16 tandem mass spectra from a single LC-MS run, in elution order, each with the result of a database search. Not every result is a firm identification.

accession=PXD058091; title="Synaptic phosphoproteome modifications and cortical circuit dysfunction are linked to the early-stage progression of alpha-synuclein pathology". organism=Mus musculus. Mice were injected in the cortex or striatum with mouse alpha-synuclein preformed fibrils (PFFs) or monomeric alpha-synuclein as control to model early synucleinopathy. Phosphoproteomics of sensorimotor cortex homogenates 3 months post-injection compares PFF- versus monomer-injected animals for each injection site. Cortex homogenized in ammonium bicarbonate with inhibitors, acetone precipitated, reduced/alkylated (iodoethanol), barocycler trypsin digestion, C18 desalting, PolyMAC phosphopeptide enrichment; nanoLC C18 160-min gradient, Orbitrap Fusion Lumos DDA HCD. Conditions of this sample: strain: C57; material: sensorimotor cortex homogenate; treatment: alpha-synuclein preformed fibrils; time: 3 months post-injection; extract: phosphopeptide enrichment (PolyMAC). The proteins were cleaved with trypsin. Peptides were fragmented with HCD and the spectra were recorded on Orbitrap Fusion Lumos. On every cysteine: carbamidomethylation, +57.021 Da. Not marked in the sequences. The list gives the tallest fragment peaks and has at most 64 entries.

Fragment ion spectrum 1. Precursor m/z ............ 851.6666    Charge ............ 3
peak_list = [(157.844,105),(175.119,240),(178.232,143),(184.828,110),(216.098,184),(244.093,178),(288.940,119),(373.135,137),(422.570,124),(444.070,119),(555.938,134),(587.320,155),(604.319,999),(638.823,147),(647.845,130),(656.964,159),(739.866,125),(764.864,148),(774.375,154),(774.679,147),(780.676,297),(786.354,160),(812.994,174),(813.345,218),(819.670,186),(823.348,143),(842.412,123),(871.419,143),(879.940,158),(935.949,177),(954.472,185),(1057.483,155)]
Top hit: NEEDEGHS(+79.97)NSS(+79.97)PRHTEAAAAQR (prob. 45%) or NEEDEGHSNS(+79.97)S(+79.97)PRHTEAAAAQR (prob. 40%) or other (prob. 15%)
Too few site-determining ions to place the modification firmly.
Fragment matches, taking the likeliest candidate: {"y1+ +R": 175.119, "y6+": 587.320, "y9+ +HTE": 954.472, "y11++ +PR": 604.319, "b2+ +NE": 244.093, "b3+ +E": 373.135, "y12-H3PO4++": 638.823, "a2+": 216.098}

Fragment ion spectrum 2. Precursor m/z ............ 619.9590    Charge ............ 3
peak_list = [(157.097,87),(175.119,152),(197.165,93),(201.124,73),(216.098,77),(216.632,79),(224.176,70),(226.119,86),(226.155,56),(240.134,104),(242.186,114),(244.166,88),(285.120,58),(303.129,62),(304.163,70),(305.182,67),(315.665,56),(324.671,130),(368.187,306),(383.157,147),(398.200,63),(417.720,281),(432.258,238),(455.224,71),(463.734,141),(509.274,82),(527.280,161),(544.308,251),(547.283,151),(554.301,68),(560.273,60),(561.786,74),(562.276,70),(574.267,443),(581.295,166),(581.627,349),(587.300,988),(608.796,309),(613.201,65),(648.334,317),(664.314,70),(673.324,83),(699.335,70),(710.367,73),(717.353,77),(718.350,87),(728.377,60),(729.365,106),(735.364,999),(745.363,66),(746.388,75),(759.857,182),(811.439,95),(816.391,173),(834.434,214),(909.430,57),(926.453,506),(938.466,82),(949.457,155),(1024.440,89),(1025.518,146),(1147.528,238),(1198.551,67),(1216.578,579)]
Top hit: KLSSQPS(+79.97)TDVSTDKER (prob. 70%) or KLSSQPST(+79.97)DVSTDKER (prob. 30%)
Too few site-determining ions to place the modification firmly.
Fragment matches, taking the likeliest candidate: {"y1+ +R": 175.119, "y2+ +E": 304.163, "y3+ +K": 432.258, "y3++": 216.632, "y4+ +D": 547.283, "y5+ +T": 648.334, "y5++": 324.671, "y6+ +S": 735.364, "y6++": 368.187, "y7+ +V": 834.434, "y7++": 417.720, "y8+ +D": 949.457, "b2+ +KL": 242.186, "b5+ +SSQ": 544.308, "b9+": 1024.440, "y5-H2O++": 315.665, "y6-H2O+": 717.353, "y6-NH3+": 718.350, "y10-H3PO4++": 560.273, "y11-H3PO4+": 1216.578, "y11-H3PO4++": 608.796, "y14-H3PO4++": 759.857, "y15-H3PO4++": 816.391, "b2-H2O+": 224.176, "b5-NH3+": 527.280, "b8-H3PO4+": 811.439, "b9-H3PO4+": 926.453, "b9-H3PO4++": 463.734, "b10-H3PO4+": 1025.518, "prec-H3PO4+++": 587.300, "int. LS": 201.124, "int. SQ": 216.098, "int. QP": 226.119, "int. SSQ-H2O": 285.120, "int. SSQ": 303.129}

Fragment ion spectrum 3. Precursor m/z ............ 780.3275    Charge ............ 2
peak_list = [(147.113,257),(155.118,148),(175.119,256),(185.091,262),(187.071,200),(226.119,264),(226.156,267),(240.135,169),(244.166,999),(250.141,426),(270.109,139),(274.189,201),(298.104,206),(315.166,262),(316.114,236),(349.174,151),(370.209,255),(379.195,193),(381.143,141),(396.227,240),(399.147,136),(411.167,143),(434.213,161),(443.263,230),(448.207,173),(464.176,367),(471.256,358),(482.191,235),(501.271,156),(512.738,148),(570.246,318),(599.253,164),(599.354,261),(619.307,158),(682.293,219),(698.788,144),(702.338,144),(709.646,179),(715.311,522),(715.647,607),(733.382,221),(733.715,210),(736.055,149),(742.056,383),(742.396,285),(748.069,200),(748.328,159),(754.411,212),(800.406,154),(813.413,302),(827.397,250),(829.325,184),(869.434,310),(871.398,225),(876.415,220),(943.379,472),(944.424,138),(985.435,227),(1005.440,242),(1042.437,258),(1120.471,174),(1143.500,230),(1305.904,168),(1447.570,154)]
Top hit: EGETTVNTETSS(+79.97)PK (prob. 95%)
Fragment matches: {"y1+ +K": 147.113, "y2+ +P": 244.166, "y3+ +S(+79.97)": 411.167, "y5+ +TS": 599.253, "y7+ +TE": 829.325, "y8+ +N": 943.379, "y9+ +V": 1042.437, "y10+ +T": 1143.500, "b2+ +EG": 187.071, "b3+ +E": 316.114, "y2-H2O+": 226.156, "y5-H3PO4+": 501.271, "b3-H2O+": 298.104, "b4-H2O+": 399.147, "int. TVN": 315.166}

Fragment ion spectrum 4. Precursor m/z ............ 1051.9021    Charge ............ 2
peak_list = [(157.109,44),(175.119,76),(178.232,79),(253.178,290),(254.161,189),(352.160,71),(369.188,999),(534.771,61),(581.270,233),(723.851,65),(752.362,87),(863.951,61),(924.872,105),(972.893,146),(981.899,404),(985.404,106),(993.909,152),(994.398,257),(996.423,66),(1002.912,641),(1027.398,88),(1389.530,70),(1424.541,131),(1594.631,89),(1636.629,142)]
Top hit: RPDPDS(+79.97)DEDEDYERER (prob. 90%)
Fragment matches: {"y1+ +R": 175.119, "y5+": 752.362, "b2+ +RP": 254.161, "b3+ +D": 369.188, "b5+ +PD": 581.270, "y1-H2O+": 157.109, "y11-H3PO4+": 1424.541, "y13-H3PO4+": 1636.629, "y15-H3PO4++": 924.872, "b3-NH3+": 352.160, "prec-H3PO4++": 1002.912}

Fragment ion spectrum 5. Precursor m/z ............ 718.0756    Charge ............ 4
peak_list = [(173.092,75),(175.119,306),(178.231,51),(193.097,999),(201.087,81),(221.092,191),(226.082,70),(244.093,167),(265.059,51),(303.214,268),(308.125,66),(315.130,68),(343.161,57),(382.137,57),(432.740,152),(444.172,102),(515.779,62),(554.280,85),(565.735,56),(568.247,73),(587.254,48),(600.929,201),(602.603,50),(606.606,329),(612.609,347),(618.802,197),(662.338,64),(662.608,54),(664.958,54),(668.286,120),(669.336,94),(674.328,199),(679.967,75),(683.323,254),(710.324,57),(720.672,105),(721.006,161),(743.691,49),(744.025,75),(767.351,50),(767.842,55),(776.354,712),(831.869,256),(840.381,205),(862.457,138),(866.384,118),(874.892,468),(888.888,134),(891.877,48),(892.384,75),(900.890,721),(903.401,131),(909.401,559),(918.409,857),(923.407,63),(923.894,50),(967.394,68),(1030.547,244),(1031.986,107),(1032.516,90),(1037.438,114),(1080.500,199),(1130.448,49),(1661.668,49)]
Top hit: AENEVPS(+79.97)PASSHHSSNQPASLTEEKR (prob. 70%) or AENEVPSPAS(+79.97)SHHSSNQPASLTEEKR (prob. 5%) or AENEVPSPASSHHS(+79.97)SNQPASLTEEKR (prob. 5%) or AENEVPSPASS(+79.97)HHSSNQPASLTEEKR (prob. 5%) or other (prob. 15%)
Too few site-determining ions to place the modification firmly.
Fragment matches, taking the likeliest candidate: {"y1+ +R": 175.119, "y2+ +K": 303.214, "y5+ +TEE": 662.338, "y7+ +SL": 862.457, "y9+ +PA": 1030.547, "y9++": 515.779, "y19++": 1031.986, "y21+++ +PS(+79.97)": 776.354, "b2+ +AE": 201.087, "b3+ +N": 315.130, "b4+ +E": 444.172, "a2+": 173.092, "int. NEV": 343.161}

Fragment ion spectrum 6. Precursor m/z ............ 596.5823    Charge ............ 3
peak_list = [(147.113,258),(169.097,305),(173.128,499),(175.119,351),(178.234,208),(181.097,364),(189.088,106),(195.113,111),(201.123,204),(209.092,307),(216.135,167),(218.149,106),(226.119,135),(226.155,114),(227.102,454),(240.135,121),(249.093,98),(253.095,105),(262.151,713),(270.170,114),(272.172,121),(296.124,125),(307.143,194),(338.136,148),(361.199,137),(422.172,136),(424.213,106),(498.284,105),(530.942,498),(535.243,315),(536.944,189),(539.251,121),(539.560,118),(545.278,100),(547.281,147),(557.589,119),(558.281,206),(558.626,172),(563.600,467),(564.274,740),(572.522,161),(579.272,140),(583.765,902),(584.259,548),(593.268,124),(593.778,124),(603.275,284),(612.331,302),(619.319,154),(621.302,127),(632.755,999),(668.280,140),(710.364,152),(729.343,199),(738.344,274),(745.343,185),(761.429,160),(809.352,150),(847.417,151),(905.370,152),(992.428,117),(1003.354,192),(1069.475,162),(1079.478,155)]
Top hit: EPEPAPPYHS(+79.97)PEDSR (prob. 99%)
Fragment matches: {"y1+ +R": 175.119, "y2+ +S": 262.151, "y5+ +PED": 603.275, "y10++": 632.755, "y11++ +A": 668.280, "b2+ +EP": 227.102, "y7-H3PO4+": 809.352, "y9-H3PO4+": 1069.475, "y9-H3PO4++": 535.243, "y10-H3PO4++": 583.765, "b2-H2O+": 209.092, "b3-H2O+": 338.136}

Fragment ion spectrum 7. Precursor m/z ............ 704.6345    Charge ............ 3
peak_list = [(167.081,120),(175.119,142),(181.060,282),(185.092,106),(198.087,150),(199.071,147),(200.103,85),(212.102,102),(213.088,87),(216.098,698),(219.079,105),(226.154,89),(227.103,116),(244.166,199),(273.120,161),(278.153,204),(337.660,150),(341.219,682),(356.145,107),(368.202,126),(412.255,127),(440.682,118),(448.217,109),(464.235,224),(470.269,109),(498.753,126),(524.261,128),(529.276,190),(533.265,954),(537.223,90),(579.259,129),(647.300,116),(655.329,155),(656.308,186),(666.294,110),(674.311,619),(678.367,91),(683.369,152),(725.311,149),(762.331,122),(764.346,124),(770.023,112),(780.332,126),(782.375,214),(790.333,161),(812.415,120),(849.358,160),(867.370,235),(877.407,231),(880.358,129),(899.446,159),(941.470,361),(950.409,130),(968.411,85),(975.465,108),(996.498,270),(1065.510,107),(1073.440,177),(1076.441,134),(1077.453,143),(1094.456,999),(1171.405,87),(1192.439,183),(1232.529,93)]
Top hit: ARAS(+79.97)PSAS(+79.97)PADPGLPEGSER (prob. 80%) or ARASPS(+79.97)AS(+79.97)PADPGLPEGSER (prob. 5%) or other (prob. 15%)
Too few site-determining ions to place the modification firmly.
Fragment matches, taking the likeliest candidate: {"y1+ +R": 175.119, "y4+ +GSE": 448.217, "y6+ +PE": 674.311, "y6++": 337.660, "y9+ +PGL": 941.470, "b11+": 1171.405, "y4-NH3++": 216.098, "y6-H2O+": 656.308, "y13-H3PO4++": 647.300, "b4-H3PO4+": 368.202, "b5-H2O++": 273.120, "b8-H3PO4+": 790.333, "b11-H3PO4+": 1073.440, "b11-H3PO4++": 537.223}

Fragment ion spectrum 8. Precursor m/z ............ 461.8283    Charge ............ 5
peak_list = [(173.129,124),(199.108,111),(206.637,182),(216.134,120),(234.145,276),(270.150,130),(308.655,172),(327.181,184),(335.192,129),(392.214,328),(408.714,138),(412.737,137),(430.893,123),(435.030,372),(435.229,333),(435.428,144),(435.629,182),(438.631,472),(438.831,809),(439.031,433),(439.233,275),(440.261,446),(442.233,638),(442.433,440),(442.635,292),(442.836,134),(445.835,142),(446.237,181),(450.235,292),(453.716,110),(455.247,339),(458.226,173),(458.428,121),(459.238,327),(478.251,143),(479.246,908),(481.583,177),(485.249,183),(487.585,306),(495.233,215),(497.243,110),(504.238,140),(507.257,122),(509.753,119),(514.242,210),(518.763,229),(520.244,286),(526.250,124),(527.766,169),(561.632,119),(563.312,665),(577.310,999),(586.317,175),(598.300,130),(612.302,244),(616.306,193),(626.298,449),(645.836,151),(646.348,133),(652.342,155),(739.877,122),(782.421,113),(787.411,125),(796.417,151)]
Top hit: TRS(+79.97)LPDRTPFHTSLHSGTSK (prob. 60%) or T(+79.97)RSLPDRTPFHTSLHSGTSK (prob. 35%)
Too few site-determining ions to place the modification firmly.
Fragment matches, taking the likeliest candidate: {"y2+ +SK": 234.145, "y3+ +T": 335.192, "y4+ +G": 392.214, "y5+ +S": 479.246, "y6+ +H": 616.306, "y6++": 308.655, "y8++ +SL": 408.714, "y9++ +T": 459.238, "y10++ +H": 527.766, "b7++": 453.716, "b8++ +T": 504.238, "b10++ +PF": 626.298, "b12+++ +HT": 497.243, "b13+++ +S": 526.250, "y2-H2O+": 216.134, "y6-H2O+": 598.300, "y9-H2O++": 450.235, "y10-H2O++": 518.763, "b3-H3PO4+": 327.181, "b4-H3PO4+": 440.261, "b6-H3PO4+": 652.342, "b8-H3PO4++": 455.247, "b8-H2O++": 495.233, "b10-H3PO4++": 577.310, "b11-H3PO4++": 645.836, "b13-H3PO4++": 739.877, "b14-H3PO4++": 796.417, "prec-H3PO4^5": 442.233, "prec-H2O^5": 458.226, "prec-NH3^5": 458.428, "int. TP": 199.108, "int. HTSL": 439.233, "prec-H3PO4^5 isotope": 442.433, "prec-H3PO4^5 2nd isotope": 442.635, "prec-H3PO4^5 3rd isotope": 442.836}

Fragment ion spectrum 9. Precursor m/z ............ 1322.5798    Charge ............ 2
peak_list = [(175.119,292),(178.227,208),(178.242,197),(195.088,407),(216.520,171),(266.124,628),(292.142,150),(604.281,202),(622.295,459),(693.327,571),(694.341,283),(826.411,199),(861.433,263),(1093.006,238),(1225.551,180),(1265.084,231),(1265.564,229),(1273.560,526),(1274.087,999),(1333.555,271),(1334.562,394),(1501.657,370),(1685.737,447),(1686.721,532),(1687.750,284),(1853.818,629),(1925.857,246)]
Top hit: GHAPSTAAPAPSPAPMSSSVQS(+79.97)DEER (prob. 40%) or GHAPSTAAPAPSPAPMSSS(+79.97)VQSDEER (prob. 20%) or GHAPSTAAPAPSPAPMSS(+79.97)SVQSDEER (prob. 15%) or GHAPSTAAPAPSPAPMS(+79.97)SSVQSDEER (prob. 15%)
Too few site-determining ions to place the modification firmly.
Fragment matches, taking the likeliest candidate: {"y1+ +R": 175.119, "y24++": 1225.551, "b2+ +GH": 195.088, "b3+ +A": 266.124, "b7+": 622.295, "b8+ +A": 693.327, "b10+ +PA": 861.433, "y12-H3PO4+": 1333.555, "y14-H3PO4+": 1501.657, "y16-H3PO4+": 1685.737, "y18-H3PO4+": 1853.818, "b7-H2O+": 604.281, "y12-H3PO4+ isotope": 1334.562}

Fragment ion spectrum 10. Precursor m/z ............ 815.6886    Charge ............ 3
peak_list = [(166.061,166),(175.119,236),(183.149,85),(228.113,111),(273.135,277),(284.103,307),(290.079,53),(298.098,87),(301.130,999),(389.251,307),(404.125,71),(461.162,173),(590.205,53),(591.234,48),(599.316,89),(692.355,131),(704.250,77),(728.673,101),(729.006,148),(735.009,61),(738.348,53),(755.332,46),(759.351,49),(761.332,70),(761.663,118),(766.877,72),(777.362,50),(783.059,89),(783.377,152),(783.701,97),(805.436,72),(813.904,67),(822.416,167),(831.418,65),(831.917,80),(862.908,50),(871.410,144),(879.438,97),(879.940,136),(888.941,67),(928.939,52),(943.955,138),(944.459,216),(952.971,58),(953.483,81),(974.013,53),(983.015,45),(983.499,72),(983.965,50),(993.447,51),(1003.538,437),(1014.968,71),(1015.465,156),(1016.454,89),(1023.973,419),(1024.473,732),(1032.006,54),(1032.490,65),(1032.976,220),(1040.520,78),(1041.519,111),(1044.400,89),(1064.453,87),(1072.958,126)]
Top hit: YHCENPASCRS(+79.97)PTLSTDTLR (prob. 80%) or YHCENPAS(+79.97)CRSPTLSTDTLR (prob. 10%)
Too few site-determining ions to place the modification firmly.
Fragment matches, taking the likeliest candidate: {"y1+ +R": 175.119, "y3+ +TL": 389.251, "y6+ +STD": 692.355, "y7+ +L": 805.436, "y9+ +PT": 1003.538, "y15++": 871.410, "y18++ +CEN": 1072.958, "y19+++ +H": 761.332, "b2+ +YH": 301.130, "b3+ +C": 461.162, "b4+ +E": 590.205, "b5+ +N": 704.250, "y15-H3PO4++": 822.416, "y16-H3PO4++": 879.438, "y17-H3PO4++": 943.955, "y18-H3PO4++": 1023.973, "y18-NH3++": 1064.453, "a2+": 273.135, "int. CE": 290.079, "int. HC": 298.098, "int. CEN": 404.125, "y19+++ isotope": 761.663, "y16-H3PO4++ isotope": 879.940, "y17-H3PO4++ isotope": 944.459, "y18-H3PO4++ isotope": 1024.473}

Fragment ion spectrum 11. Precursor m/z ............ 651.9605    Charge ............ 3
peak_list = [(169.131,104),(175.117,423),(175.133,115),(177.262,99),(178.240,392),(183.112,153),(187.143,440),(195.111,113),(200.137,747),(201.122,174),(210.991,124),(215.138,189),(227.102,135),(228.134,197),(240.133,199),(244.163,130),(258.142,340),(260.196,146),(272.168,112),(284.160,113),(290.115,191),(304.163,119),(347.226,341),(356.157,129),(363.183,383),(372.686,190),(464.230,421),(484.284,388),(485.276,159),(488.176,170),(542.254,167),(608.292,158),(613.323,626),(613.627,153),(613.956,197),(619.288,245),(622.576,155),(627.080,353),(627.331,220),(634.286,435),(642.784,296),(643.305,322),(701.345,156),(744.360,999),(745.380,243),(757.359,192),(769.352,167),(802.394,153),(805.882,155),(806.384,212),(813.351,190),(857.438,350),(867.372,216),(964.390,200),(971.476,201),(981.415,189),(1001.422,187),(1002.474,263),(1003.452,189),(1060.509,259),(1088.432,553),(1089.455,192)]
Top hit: NLKESS(+79.97)DENLMEHSLK (prob. 60%) or NLKES(+79.97)SDENLMEHSLK (prob. 35%)
Too few site-determining ions to place the modification firmly.
Fragment matches, taking the likeliest candidate: {"y2+ +LK": 260.196, "y3+ +S": 347.226, "y4+ +H": 484.284, "y5+ +E": 613.323, "y6+ +M": 744.360, "y6++": 372.686, "y7+ +L": 857.438, "y8+ +N": 971.476, "y10++ +DE": 608.292, "b2+ +NL": 228.134, "b4+ +KE": 485.276, "y9-NH3++": 542.254, "y11-H3PO4++": 642.784, "a2+": 200.137, "prec-H3PO4+++": 619.288}

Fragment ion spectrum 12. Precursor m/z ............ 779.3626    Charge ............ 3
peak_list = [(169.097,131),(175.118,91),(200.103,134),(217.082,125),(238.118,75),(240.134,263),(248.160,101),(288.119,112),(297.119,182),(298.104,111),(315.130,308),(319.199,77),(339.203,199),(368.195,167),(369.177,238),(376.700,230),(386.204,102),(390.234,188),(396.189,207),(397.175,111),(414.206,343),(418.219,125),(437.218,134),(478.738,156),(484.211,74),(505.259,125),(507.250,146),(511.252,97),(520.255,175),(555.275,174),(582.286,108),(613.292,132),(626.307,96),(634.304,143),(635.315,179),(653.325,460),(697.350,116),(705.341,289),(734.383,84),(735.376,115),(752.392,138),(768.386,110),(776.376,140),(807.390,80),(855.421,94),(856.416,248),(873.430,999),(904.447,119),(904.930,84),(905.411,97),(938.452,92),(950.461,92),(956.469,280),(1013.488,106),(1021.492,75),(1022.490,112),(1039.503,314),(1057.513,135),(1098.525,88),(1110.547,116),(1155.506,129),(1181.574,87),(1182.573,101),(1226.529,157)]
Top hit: QADVPAAVTDAAATT(+79.97)PAAEDAATK (prob. 98%)
Fragment matches: {"y2+ +TK": 248.160, "y3+ +A": 319.199, "y4+ +A": 390.234, "y5+ +D": 505.259, "y6+ +E": 634.304, "y7+ +A": 705.341, "y8+ +A": 776.376, "y9+ +P": 873.430, "y9++": 437.218, "y11+ +TT(+79.97)": 1155.506, "y12+ +A": 1226.529, "b2+ +QA": 200.103, "b3+ +D": 315.130, "b5+ +VP": 511.252, "b6+ +A": 582.286, "b7+ +A": 653.325, "b8+ +V": 752.392, "b11+ +TDA": 1039.503, "b12+ +A": 1110.547, "b13+ +A": 1181.574, "y9-H2O+": 855.421, "y10-H3PO4+": 956.469, "y10-H3PO4++": 478.738, "y11-H3PO4+": 1057.513, "b3-H2O+": 297.119, "b3-NH3+": 298.104, "b4-H2O+": 396.189, "b4-NH3+": 397.175, "b7-H2O+": 635.315, "b8-H2O+": 734.383, "b8-NH3+": 735.376, "b10-H2O+": 950.461, "b11-H2O+": 1021.492, "b11-NH3+": 1022.490, "int. PA": 169.097, "int. TD": 217.082, "int. PAA": 240.134, "int. TDA": 288.119, "int. VPAA": 339.203, "int. PAAE": 369.177, "int. PAAVTD": 555.275, "b13+ isotope": 1182.573}

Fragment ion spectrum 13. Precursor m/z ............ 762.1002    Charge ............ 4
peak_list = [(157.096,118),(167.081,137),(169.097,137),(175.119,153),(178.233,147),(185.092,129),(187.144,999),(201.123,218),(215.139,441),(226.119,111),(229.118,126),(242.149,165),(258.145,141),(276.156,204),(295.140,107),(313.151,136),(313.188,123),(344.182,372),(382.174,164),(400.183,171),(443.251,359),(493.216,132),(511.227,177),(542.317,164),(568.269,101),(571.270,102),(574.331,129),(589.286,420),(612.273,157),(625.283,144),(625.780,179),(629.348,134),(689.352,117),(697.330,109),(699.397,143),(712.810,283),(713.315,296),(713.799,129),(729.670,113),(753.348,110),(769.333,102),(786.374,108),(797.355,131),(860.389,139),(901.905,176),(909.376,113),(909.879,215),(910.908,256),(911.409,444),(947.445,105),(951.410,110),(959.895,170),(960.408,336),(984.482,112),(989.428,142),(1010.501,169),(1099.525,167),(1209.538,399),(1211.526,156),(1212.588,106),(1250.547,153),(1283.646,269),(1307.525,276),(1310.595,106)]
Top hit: TLEVVSPSQSVTGSAGHTPYYQS(+79.97)PTDEK (prob. 90%)
Fragment matches: {"y2+ +EK": 276.156, "y5+ +PTD": 589.286, "y5++": 295.140, "y10+": 1307.525, "y16++": 909.376, "y17++ +T": 959.895, "b2+ +TL": 215.139, "b3+ +E": 344.182, "b4+ +V": 443.251, "b5+ +V": 542.317, "b6+ +S": 629.348, "y2-H2O+": 258.145, "y5-H2O+": 571.270, "y7-H3PO4+": 786.374, "y10-H3PO4+": 1209.538, "y11-H3PO4+": 1310.595, "y16-H3PO4++": 860.389, "y17-H3PO4++": 910.908, "b10-H2O+": 1010.501, "a2+": 187.144, "int. SP-CO": 157.096, "int. SP-H2O": 167.081, "int. SP": 185.092, "int. VT": 201.123, "int. EV": 229.118, "int. PSQ": 313.151, "int. SPSQ": 400.183, "y16++ isotope": 909.879, "y17-H3PO4++ isotope": 911.409}

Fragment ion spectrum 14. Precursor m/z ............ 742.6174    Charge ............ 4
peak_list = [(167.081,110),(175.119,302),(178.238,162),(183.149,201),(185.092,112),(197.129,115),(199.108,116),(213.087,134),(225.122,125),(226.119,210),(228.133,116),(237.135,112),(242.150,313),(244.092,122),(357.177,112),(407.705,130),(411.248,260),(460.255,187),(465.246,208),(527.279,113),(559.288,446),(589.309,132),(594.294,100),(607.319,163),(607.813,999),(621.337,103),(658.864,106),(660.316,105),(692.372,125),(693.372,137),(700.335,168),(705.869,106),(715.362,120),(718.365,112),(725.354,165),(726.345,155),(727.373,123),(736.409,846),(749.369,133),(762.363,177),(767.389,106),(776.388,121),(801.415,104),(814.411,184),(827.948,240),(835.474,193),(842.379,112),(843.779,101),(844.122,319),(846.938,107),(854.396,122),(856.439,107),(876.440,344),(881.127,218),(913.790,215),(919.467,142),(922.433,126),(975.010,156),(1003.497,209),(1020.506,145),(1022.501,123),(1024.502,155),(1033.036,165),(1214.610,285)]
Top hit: LPPASTPTSPSS(+79.97)PGLSPVPPPDKVDGFSR (prob. 15%) or LPPASTPTS(+79.97)PSSPGLSPVPPPDKVDGFSR (prob. 15%) or LPPASTPTSPSSPGLS(+79.97)PVPPPDKVDGFSR (prob. 10%) or LPPAST(+79.97)PTSPSSPGLSPVPPPDKVDGFSR (prob. 10%) or other (prob. 50%)
Too few site-determining ions to place the modification firmly.
Fragment matches, taking the likeliest candidate: {"y1+ +R": 175.119, "y9+": 1020.506, "y10++ +P": 559.288, "y11+ +P": 1214.610, "y11++": 607.813, "y13++ +PV": 705.869, "a2+": 183.149, "int. PAST": 357.177}

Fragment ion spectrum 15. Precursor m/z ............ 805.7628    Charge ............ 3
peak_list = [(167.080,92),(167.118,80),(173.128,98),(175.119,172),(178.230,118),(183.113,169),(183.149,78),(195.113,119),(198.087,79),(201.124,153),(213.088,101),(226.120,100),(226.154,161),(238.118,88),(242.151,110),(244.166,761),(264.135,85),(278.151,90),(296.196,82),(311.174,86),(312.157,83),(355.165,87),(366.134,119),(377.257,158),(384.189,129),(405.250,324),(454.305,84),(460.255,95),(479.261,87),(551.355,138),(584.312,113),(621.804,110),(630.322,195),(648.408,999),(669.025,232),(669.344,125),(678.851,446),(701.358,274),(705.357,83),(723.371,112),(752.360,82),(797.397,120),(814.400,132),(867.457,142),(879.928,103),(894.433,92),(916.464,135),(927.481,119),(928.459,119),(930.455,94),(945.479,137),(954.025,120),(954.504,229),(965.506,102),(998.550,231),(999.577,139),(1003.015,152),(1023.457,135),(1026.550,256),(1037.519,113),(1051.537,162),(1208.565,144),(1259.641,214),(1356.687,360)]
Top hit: VTIPPPSSSVAISNHVT(+79.97)PPPIPK (prob. 60%) or VTIPPPSSSVAIS(+79.97)NHVTPPPIPK (prob. 25%) or other (prob. 15%)
Too few site-determining ions to place the modification firmly.
Fragment matches, taking the likeliest candidate: {"y2+ +PK": 244.166, "y4+ +PI": 454.305, "y5+ +P": 551.355, "y6+ +P": 648.408, "y19++": 1003.015, "y20++ +P": 1051.537, "y20+++": 701.358, "b2+ +VT": 201.124, "y2-H2O+": 226.154, "y18-H2O++": 945.479, "y19-H3PO4++": 954.025, "b2-H2O+": 183.113, "b3-H2O+": 296.196, "a2+": 173.128, "int. IPPP": 405.250}

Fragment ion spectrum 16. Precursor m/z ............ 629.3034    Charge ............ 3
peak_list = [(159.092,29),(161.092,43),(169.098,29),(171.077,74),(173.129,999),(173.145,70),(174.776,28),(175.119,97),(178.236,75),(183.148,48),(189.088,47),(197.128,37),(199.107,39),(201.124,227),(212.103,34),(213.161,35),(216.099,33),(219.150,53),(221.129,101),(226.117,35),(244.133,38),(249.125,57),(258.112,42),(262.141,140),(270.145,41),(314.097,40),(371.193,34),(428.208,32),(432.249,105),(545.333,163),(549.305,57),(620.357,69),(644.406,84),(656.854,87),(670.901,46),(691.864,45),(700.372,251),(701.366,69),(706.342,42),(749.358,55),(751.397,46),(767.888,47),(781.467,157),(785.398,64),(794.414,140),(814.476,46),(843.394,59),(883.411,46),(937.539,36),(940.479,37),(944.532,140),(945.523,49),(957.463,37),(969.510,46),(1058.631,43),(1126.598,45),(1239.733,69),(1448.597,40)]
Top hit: SLSTSGES(+79.97)LYHVLGLDK (prob. 85%) or SLSTS(+79.97)GESLYHVLGLDK (prob. 10%)
Too few site-determining ions to place the modification firmly.
Fragment matches, taking the likeliest candidate: {"y2+ +DK": 262.141, "y4+ +GL": 432.249, "y5+ +L": 545.333, "y6+ +V": 644.406, "y7+ +H": 781.467, "y8+ +Y": 944.532, "y13++": 749.358, "y15++ +ST": 843.394, "b2+ +SL": 201.124, "y2-H2O+": 244.133, "y12-H3PO4++": 656.854, "y13-H3PO4++": 700.372, "y15-H3PO4++": 794.414, "b3-H2O+": 270.145, "b4-H2O+": 371.193, "a2+": 173.129, "int. ST-CO": 161.092, "int. ST-H2O": 171.077, "int. ST": 189.088, "int. VL": 213.161}